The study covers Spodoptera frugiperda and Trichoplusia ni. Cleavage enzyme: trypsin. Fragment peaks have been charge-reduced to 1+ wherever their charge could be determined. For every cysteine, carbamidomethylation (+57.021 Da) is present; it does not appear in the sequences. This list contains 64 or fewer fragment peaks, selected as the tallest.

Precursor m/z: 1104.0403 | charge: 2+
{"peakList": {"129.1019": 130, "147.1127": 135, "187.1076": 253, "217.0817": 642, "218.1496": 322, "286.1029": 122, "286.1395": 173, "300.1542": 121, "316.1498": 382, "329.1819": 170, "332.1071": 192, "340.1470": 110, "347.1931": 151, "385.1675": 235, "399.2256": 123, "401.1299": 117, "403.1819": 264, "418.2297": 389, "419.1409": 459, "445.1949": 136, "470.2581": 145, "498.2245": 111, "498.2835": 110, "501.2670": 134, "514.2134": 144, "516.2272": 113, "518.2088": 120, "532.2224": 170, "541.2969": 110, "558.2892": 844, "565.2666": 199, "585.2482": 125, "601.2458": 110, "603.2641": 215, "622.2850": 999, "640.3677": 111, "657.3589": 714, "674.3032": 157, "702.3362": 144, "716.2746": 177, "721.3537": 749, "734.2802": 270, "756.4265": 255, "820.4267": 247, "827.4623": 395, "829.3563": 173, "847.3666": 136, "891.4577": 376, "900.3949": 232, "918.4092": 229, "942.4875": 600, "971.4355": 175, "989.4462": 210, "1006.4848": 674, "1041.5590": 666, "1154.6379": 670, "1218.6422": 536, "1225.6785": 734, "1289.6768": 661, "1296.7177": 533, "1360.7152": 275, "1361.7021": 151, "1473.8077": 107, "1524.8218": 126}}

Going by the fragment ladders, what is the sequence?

The neutral mass of the precursor (m/z 1104.0403, 2+) is 2206.066 Da.

y ions, from the C-terminus, starting at water plus a proton (19.018):
y1 147.1127: +128.0949 = K
y2 218.1496: +71.0369 = A
y3 347.1931: +129.0435 = E
y4 418.2297: +71.0366 = A
y5 565.2666: +147.0369 = M(+15.99)
y6 622.2850: +57.0184 = G
y7 721.3537: +99.0687 = V
y8 820.4267: +99.0730 = V
y9 891.4577: +71.0310 = A
y10 1006.4848: +115.0271 = D
y12 1218.6422: +212.1574 = maybe L/I + V; order not shown
y13 1289.6768: +71.0346 = A
y14 1360.7152: +71.0384 = A
y15 1473.8077: +113.0925 = L/I
Subtracting the last y ion from MH+: 733.27 = an unresolved gap

Reading the b ions from the N-terminus, with a proton (1.007) as the start:
b2 217.0817: +216.0744 = maybe D + T, or E + S; order not shown
b3 316.1498: +99.0681 = V
b4 403.1819: +87.0321 = S
b ion 734.2802: +331.0983 = an unresolved gap
b ion 847.3666: +113.0864 = L/I
b ion 918.4092: +71.0426 = A
b ion 989.4462: +71.0370 = A

Together the steps give [216.0744 Da]VS[331.0983 Da]LAA[212.1574 Da]DAVVGM[Oxidation]AEAK, with each open stretch written as its mass. L is written for L/I.

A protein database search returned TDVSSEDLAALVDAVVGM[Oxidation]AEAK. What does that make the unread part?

TD accounts for the 216.0744 gap (calc. 216.075).
SED accounts for the 331.0983 gap (calc. 331.102).
LV accounts for the 212.1574 gap (calc. 212.152).
Peptide mass: 2206.067 Da (calculated).

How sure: secure
Matched peaks:
622.2850,y6
558.2892,y6-CH4SO
721.3537,y7
1225.6785,y13-CH4SO
657.3589,y7-CH4SO
1006.4848,y10
1154.6379,y12-CH4SO
1041.5590,y11-CH4SO
1289.6768,y13
217.0817,b2
942.4875,y10-CH4SO
1218.6422,y12
1296.7177,y14-CH4SO
419.1409,internal SSED
827.4623,y9-CH4SO
418.2297,y4
316.1498,b3
891.4577,y9
218.1496,y2
1360.7152,y14
734.2802,b7
403.1819,b4
756.4265,y8-CH4SO
187.1076,internal VS
820.4267,y8
385.1675,b4-H2O
900.3949,b9-H2O
918.4092,b9
989.4462,b10
565.2666,y5
332.1071,internal SED
716.2746,b7-H2O
971.4355,b10-H2O
286.1395,internal VDA
829.3563,b8-H2O
329.1819,y3-H2O
347.1931,y3
847.3666,b8
445.1949,internal SEDL
147.1127,y1
501.2670,y5-CH4SO
129.1019,y1-H2O
1524.8218,y16-CH4SO
399.2256,internal ALVD
300.1542,internal DLA
601.2458,b6-H2O
1473.8077,y15